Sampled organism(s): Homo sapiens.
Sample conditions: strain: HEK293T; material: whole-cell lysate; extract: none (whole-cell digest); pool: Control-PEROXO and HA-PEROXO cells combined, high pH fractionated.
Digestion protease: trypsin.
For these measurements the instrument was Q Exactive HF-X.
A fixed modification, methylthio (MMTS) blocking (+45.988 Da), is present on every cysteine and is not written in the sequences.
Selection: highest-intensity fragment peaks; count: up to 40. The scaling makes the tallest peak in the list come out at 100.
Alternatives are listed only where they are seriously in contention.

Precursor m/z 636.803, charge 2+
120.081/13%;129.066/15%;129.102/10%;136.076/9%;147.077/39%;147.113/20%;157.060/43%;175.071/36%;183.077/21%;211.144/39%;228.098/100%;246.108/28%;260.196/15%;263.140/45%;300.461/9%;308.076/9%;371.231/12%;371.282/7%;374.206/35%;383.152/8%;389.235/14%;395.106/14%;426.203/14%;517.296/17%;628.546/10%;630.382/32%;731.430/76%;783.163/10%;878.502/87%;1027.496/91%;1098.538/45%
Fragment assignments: 147.11 y1 | 260.20 y2 | 389.24 y3 | 517.30 y4 | 630.38 y5 | 731.43 y6 | 878.50 y7 | 1027.50 y8 | 1098.54 y9 | 175.07 b2 | 246.11 b3 | 395.11 b4 | 129.10 y1-H2O | 371.23 y3-H2O | 157.06 b2-H2O | 228.10 b3-H2O | 147.08 a2 | 308.08 int. SAC | 120.08 immonium F
Suggested sequence: SSACFTLQELK
P(correct): 99%
Modifications: only the fixed ones
Formula: C54H89N13O18S2
Calculated mass: 1271.5890 Da
Intensity explained: 76%
Backbone bonds with an ion: 9 of 10
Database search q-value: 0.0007
Protein match: Ran GTPase-activating protein 1 (RANGAP1, P46060)
Order taken from the database: none